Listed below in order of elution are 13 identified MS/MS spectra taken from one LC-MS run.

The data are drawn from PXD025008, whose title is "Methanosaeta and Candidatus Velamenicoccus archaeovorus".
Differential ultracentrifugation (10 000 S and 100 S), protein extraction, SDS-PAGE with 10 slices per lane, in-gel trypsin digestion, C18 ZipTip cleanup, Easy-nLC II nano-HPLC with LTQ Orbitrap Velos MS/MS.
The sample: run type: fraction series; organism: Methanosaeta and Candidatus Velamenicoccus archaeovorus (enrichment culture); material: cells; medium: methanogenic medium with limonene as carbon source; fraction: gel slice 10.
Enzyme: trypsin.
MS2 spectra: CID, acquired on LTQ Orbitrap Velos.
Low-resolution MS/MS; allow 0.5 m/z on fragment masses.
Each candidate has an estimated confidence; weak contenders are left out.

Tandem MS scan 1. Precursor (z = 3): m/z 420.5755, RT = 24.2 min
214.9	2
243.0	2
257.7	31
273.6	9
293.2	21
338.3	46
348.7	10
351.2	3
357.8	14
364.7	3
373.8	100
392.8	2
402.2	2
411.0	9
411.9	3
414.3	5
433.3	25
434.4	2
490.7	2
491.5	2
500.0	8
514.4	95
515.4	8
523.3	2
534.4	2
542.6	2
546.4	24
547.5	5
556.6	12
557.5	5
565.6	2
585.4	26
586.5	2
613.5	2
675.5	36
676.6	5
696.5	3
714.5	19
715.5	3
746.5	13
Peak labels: 514.4 = y5 | 257.7 = y5++ | 585.4 = y6 +A | 293.2 = y6++ | 714.5 = y7 +E | 357.8 = y7++ | 414.3 = y8++ +I | 433.3 = b4 | 546.4 = b5 +I | 273.6 = b5++ | 675.5 = b6 +E | 338.3 = b6++ | 746.5 = b7 +A | 373.8 = b7++ | 348.7 = y7-H2O++ | 364.7 = b7-H2O++ | 434.4 = b4 13C | 515.4 = y5 13C | 547.5 = b5 13C | 586.5 = y6 13C | 676.6 = b6 13C | 715.5 = y7 13C
First choice: HVPVIEAPAQAK
Match confidence: 90%
Elemental formula: C57H94N16O16; Calculated monoisotopic mass: 1258.7034 Da; Intensity explained: 89%; Order not fixed by the main ion series: H1-V4, P8-K12

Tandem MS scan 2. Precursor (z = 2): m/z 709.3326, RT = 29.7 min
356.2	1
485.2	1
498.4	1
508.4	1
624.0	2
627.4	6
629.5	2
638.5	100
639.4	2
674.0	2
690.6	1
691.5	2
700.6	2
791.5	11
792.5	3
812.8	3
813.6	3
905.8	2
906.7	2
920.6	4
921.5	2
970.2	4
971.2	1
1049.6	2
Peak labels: 508.4 = y4 | 791.5 = y7 +PAD | 920.6 = y8 +E | 1049.6 = y9 +E | 638.5 = y11++ +PE | 498.4 = b5 | 627.4 = b6 +E | 629.5 = y11-H2O++ | 792.5 = y7 13C | 921.5 = y8 13C
First choice: AAPEEEPADAYVR
Match confidence: 99%
Elemental formula: C61H92N16O23; Calculated monoisotopic mass: 1416.6521 Da; Intensity explained: 83%; Order not fixed by the main ion series: P3-E4, P7-D9, A10-R13

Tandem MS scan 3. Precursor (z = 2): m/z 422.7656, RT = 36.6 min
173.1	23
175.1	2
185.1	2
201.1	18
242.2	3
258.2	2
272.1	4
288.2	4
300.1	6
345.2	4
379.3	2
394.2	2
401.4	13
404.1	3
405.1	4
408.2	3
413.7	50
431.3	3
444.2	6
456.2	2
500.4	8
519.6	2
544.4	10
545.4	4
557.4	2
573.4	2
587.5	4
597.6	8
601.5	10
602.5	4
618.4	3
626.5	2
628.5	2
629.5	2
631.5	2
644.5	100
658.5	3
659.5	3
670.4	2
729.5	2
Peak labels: 175.1 = y1 +R | 288.2 = y2 +L | 401.4 = y3 +I | 500.4 = y4 +V | 587.5 = y5 +S | 644.5 = y6 +G | 379.3 = y7++ +L | 201.1 = b2 +SL | 258.2 = b3 +G | 345.2 = b4 +S | 444.2 = b5 +V | 557.4 = b6 +I | 670.4 = b7 +L | 626.5 = y6-H2O | 173.1 = a2 | 413.7 = precursor-H2O++
First choice: SLGSVILR
Match confidence: 99%
Elemental formula: C37H69N11O11; Calculated monoisotopic mass: 843.5178 Da; Intensity explained: 73%; Order not fixed by the main ion series: none

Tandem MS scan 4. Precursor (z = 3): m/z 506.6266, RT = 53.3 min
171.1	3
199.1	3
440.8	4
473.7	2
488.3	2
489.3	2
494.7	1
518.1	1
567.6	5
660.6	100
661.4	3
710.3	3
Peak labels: 567.6 = y10++ | 660.6 = y11++ +W | 440.8 = y11+++ | 710.3 = y12++ +V | 199.1 = b2 +VV | 171.1 = a2
First choice: VVWVRPSVFVMAK
Match confidence: 90%
Elemental formula: C73H116N18O15S; Calculated monoisotopic mass: 1516.8588 Da; Intensity explained: 92%; Order not fixed by the main ion series: V4-K13

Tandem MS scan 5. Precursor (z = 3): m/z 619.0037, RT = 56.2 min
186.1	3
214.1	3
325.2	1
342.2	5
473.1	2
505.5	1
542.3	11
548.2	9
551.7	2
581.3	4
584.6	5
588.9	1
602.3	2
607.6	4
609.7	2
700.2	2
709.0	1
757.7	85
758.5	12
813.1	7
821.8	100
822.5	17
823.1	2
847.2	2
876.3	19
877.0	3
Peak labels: 757.7 = y12++ | 821.8 = y13++ +Q | 548.2 = y13+++ | 581.3 = y14+++ +V | 214.1 = b2 +NV | 342.2 = b3 +Q | 186.1 = a2
First choice: NVQPWEFVVVTQRPR
Match confidence: 90%
Elemental formula: C85H131N25O22; Calculated monoisotopic mass: 1853.9901 Da; Intensity explained: 69%; Order not fixed by the main ion series: P4-R15

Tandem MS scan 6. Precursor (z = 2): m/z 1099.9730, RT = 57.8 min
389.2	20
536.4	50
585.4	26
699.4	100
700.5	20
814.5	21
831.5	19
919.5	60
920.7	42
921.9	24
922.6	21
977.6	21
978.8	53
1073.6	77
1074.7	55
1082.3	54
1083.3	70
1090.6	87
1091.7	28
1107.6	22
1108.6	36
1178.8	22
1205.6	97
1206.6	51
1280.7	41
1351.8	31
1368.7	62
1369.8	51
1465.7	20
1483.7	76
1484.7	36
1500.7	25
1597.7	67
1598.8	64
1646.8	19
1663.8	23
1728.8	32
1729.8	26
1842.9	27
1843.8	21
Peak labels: 389.2 = y4 | 536.4 = y5 +F | 699.4 = y6 +Y | 919.5 = y8 +GY | 1090.6 = y10 +GN | 1205.6 = y11 +D | 1368.7 = y12 +Y | 1483.7 = y13 +D | 1597.7 = y14 +N | 1728.8 = y15 +M | 1842.9 = y16 +N | 978.8 = y17++ +L | 831.5 = b8 | 1280.7 = b12 | 1500.7 = b14 +GY | 1663.8 = b15 +Y | 1465.7 = y13-H2O | 585.4 = b6-NH3 | 814.5 = b8-NH3 | 977.6 = b9-NH3 | 1646.8 = b15-NH3 | 700.5 = y6 13C | 920.7 = y8 13C | 1091.7 = y10 13C | 1206.6 = y11 13C | 1369.8 = y12 13C | 1484.7 = y13 13C | 1598.8 = y14 13C | 1729.8 = y15 13C | 1843.8 = y16 13C
First choice: SGVLNMNDYDGNGYYFNAGK
Match confidence: 99%
Elemental formula: C96H135N25O33S; Calculated monoisotopic mass: 2197.9375 Da; Intensity explained: 76%; Order not fixed by the main ion series: S1-V3, G11-N12, G13-Y14, N17-K20

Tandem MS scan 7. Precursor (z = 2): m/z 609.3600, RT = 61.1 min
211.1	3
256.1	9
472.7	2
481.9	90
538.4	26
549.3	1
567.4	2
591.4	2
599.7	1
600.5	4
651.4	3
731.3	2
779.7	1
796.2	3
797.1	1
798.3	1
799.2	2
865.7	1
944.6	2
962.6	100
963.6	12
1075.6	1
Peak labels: 651.4 = y5 | 962.6 = y8 +PTI | 481.9 = y8++ | 538.4 = y9++ +I | 256.1 = b3 +AAI | 567.4 = b6 +PTI | 944.6 = y8-H2O | 472.7 = y8-H2O++ | 600.5 = precursor-H2O++ | 963.6 = y8 13C
First choice: AAIPTIDYILK
Match confidence: 90%
Elemental formula: C58H96N12O16; Calculated monoisotopic mass: 1216.7067 Da; Intensity explained: 93%; Order not fixed by the main ion series: P4-I6, D7-K11

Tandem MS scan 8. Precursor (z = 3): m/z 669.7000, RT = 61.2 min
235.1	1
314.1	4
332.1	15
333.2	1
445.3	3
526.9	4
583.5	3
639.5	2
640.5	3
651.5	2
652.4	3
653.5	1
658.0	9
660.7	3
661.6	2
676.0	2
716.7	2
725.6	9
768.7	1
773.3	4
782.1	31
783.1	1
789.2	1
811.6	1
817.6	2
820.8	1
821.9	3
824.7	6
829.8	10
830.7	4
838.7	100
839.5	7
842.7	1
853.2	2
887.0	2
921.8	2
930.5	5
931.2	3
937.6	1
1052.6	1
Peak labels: 332.1 = y3 +PSE | 445.3 = y4 +L | 1052.6 = b10 | 526.9 = b10++ | 583.5 = b11++ +I | 640.5 = b12++ +N | 725.6 = b14++ +AV | 782.1 = b15++ +L | 838.7 = b16++ +L | 887.0 = b17++ +P | 930.5 = b18++ +S | 314.1 = y3-H2O | 829.8 = b16-H2O++ or b16-NH3++
First choice: ITNRPGQDGIINAVLLPSE
Match confidence: 99%
Elemental formula: C87H147N25O29; Calculated monoisotopic mass: 2006.0797 Da; Intensity explained: 73%; Order not fixed by the main ion series: I1-I10, A13-V14

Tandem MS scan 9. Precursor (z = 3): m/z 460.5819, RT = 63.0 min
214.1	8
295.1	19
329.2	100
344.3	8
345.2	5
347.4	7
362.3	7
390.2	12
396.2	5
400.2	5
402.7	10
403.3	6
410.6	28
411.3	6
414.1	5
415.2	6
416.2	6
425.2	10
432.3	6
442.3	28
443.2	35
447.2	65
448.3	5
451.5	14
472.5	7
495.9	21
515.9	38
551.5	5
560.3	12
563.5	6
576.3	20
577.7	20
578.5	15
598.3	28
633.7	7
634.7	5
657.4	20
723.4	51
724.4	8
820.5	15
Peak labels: 390.2 = y4 | 447.2 = y5 +G | 560.3 = y6 +I | 657.4 = y7 +P | 329.2 = y7++ | 402.7 = y8++ +F | 598.3 = y11++ +YDL | 576.3 = b5 | 723.4 = b6 +F | 362.3 = b6++ | 820.5 = b7 +P | 410.6 = b7++ | 495.9 = b9++ +IG | 448.3 = y5 13C | 724.4 = b6 13C
First choice: LAYDLFPIGGGTR
Match confidence: 99%
Elemental formula: C64H98N16O18; Calculated monoisotopic mass: 1378.7245 Da; Intensity explained: 59%; Order not fixed by the main ion series: L1-A2, Y3-L5, G10-R13

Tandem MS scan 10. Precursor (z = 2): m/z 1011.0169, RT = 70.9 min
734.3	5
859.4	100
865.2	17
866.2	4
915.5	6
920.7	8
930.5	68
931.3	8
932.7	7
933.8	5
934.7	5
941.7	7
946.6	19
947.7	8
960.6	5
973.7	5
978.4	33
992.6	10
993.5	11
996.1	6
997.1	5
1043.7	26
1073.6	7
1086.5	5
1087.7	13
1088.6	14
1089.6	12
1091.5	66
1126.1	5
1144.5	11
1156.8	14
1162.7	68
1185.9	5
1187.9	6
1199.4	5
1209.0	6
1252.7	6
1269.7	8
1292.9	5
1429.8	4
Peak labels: 859.4 = y8 | 930.5 = y9 +A | 1043.7 = y10 +I | 1156.8 = y11 +I | 1269.7 = y12 +I | 865.2 = b7 | 978.4 = b8 +I | 1091.5 = b9 +I | 1162.7 = b10 +A | 1252.7 = y12-NH3 | 734.3 = b6-H2O | 960.6 = b8-H2O | 1073.6 = b9-H2O | 1144.5 = b10-H2O | 866.2 = b7 13C | 931.3 = y9 13C
First choice: DMQFTEIIIAPSIQTEGK
Match confidence: 90%
Elemental formula: C89H145N21O30S; Calculated monoisotopic mass: 2020.0187 Da; Intensity explained: 71%; Order not fixed by the main ion series: D1-E6, P11-K18

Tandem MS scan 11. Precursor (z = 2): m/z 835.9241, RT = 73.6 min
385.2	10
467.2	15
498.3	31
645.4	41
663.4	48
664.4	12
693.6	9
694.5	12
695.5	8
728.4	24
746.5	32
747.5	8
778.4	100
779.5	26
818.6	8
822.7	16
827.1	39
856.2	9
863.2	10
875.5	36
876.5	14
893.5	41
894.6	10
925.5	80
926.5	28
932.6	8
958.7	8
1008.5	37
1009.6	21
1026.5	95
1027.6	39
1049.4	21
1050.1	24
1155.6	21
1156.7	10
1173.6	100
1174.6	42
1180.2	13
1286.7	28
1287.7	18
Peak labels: 467.2 = y3 +YER | 663.4 = y5 +PV | 778.4 = y6 +D | 925.5 = y7 +F | 1026.5 = y8 +T | 1173.6 = y9 +F | 1286.7 = y10 +L | 693.6 = y11++ +V | 385.2 = b4 | 498.3 = b5 +L | 645.4 = b6 +F | 746.5 = b7 +T | 893.5 = b8 +F | 1008.5 = b9 +D | 1155.6 = y9-H2O | 728.4 = b7-H2O | 875.5 = b8-H2O | 827.1 = precursor-H2O++ | 664.4 = y5 13C | 747.5 = b7 13C | 779.5 = y6 13C | 876.5 = b8-H2O 13C | 894.6 = b8 13C | 926.5 = y7 13C | 1009.6 = b9 13C | 1027.6 = y8 13C | 1156.7 = y9-H2O 13C | 1174.6 = y9 13C | 1287.7 = y10 13C
First choice: ADVVLFTFDPVYER
Match confidence: 99%
Elemental formula: C79H115N17O23; Calculated monoisotopic mass: 1669.8352 Da; Intensity explained: 88%; Order not fixed by the main ion series: A1-V3, P10-V11, Y12-R14

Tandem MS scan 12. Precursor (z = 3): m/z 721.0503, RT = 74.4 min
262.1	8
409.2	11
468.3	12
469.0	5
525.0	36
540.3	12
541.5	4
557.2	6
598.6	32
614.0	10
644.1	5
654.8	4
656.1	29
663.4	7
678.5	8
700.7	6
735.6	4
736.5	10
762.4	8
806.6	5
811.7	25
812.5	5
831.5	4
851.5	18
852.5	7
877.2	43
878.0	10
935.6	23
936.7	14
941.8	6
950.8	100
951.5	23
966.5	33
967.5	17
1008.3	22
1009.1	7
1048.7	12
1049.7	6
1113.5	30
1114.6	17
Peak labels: 262.1 = y2 +DK | 409.2 = y3 +F | 540.3 = y4 +M | 736.5 = y6 +PV | 851.5 = y7 +D | 966.5 = y8 +D | 1113.5 = y9 +F | 557.2 = y9++ | 614.0 = y10++ +L | 735.6 = b7 | 806.6 = b8 +A | 935.6 = b9 +E | 468.3 = b9++ | 1048.7 = b10 +L | 525.0 = b10++ | 598.6 = b11++ +F | 656.1 = b12++ +D | 762.4 = b14++ +DP | 811.7 = b15++ +V | 877.2 = b16++ +M | 950.8 = b17++ +F | 1008.3 = b18++ +D | 678.5 = b6 or y11++ | 541.5 = y4 13C | 852.5 = y7 13C | 936.7 = b9 13C | 967.5 = y8 13C | 1049.7 = b10 13C | 1114.6 = y9 13C
First choice: RPLLVVGAELFDDPVMFDK
Match confidence: 99%
Elemental formula: C100H157N23O28S; Calculated monoisotopic mass: 2160.1289 Da; Intensity explained: 87%; Order not fixed by the main ion series: R1-G7

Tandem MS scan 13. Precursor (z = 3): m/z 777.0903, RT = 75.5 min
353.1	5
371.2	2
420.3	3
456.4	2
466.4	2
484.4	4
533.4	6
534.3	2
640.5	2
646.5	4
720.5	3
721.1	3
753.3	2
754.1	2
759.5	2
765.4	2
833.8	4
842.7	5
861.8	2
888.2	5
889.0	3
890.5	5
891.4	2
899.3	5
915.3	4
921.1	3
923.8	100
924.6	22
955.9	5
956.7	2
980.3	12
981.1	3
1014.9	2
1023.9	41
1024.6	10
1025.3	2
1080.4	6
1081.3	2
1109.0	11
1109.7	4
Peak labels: 420.3 = y3 +MNR | 533.4 = y4 +I | 646.5 = y5 +I | 890.5 = y7 +DE | 923.8 = y15++ | 980.3 = y16++ +L | 1023.9 = y17++ +S | 1109.0 = y19++ +GI | 371.2 = b4 | 484.4 = b5 +L | 842.7 = b15++ | 466.4 = b5-H2O | 534.3 = y4 13C | 891.4 = y7 13C
First choice: IGISLPENLLNKFDEIIMNR
Match confidence: 99%
Elemental formula: C104H173N27O31S; Calculated monoisotopic mass: 2328.2512 Da; Intensity explained: 65%; Order not fixed by the main ion series: G2-I3, P6-F13, D14-E15, M18-R20